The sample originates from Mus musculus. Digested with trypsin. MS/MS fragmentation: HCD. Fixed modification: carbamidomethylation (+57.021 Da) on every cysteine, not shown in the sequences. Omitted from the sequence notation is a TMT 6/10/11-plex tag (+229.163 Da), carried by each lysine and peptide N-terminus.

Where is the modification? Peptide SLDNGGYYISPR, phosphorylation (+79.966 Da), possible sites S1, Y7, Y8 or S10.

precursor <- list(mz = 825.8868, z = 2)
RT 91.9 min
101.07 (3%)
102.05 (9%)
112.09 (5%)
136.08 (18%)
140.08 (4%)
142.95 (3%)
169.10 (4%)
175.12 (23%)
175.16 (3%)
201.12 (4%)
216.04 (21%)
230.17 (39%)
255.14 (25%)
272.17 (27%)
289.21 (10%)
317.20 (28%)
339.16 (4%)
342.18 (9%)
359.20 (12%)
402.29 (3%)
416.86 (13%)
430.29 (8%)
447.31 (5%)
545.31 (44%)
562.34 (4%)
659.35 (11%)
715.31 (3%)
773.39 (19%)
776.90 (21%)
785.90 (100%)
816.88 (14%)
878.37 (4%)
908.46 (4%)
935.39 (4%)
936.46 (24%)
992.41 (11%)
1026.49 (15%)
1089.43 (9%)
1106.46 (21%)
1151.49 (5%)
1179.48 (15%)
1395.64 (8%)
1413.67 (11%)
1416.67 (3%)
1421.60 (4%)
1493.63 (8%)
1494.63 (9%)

y5 at 715.31 and b7 at 936.46 can be explained by Y8 but not by Y7. When tested against y3 at 359.20 and b8 at 1179.48, the placement at Y8 holds and the placement at S10 does not. Localization to Y8 is in line with b1 at 317.20, b3 at 545.31 and b7 at 936.46; localization to S1 is not. Y8 carries the modification: SLDNGGYY(+79.97)ISPR.

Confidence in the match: 99%
Fragment matches:
112.09  imm(R-17)
136.08  imm(Y)
175.12  y1
201.12  internal-IS
216.04  imm(Y(ph))
230.17  tag ion
255.14  y2-17
272.17  y2
289.21  a1
317.20  b1
342.18  y3-17
359.20  y3
402.29  a2
430.29  b2
545.31  b3
659.35  b4
715.31  y5
773.39  b6
776.90  parent-98^2
816.88  parent-18^2
878.37  y6
908.46  a7
935.39  y7
936.46  b7
992.41  y8
1089.43  y9-17
1106.46  y9
1151.49  a8
1179.48  b8